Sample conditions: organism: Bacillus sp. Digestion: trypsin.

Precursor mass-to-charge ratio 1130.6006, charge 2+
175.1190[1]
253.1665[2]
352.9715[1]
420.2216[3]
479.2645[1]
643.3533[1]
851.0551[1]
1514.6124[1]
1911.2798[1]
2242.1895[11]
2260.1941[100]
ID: IRFPETSGIGIKPVSEEGTSR
Probability correct: 0.60
Close rivals: something unlisted - 0.40
Annotation:
| m/z | ion |
|---|---|
| 175.12 | y1 |
| 420.22 | y4 |
| 643.35 | b5 |
| 253.17 | b2-NH3 |
| 2260.19 | precursor |